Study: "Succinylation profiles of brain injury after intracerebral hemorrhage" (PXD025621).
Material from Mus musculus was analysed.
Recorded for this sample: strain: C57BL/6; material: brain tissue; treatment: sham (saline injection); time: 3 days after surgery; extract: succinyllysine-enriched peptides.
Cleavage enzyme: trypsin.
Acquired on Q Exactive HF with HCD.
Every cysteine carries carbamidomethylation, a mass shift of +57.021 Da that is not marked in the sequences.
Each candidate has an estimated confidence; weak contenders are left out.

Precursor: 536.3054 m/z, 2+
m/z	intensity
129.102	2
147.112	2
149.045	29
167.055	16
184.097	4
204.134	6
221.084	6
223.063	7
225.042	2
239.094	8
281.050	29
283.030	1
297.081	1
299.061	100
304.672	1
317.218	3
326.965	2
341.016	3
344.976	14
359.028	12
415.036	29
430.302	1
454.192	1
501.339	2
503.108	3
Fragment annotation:
m/z 147.112: y1
m/z 204.134: y2
m/z 317.218: y3
m/z 430.302: y4
m/z 501.339: y5
m/z 129.102: y1-H2O
m/z 454.192: b3-H2O
Proposed peptide: ENK(succ)VAIIGK
Probability: 90%
Runners-up: none
Precursor mass error: -0.9 ppm
Intensity explained: 6%
Backbone bonds with an ion: 5 of 8
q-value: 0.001
Protein: Isocitrate dehydrogenase [NAD] subunit, mitochondrial (Idh3b, Q91VA7)
Protein positions: 105-113
Species: Mus musculus
Measured neutral mass: 1070.596 Da
Order not fixed by the main ion series: E1-V4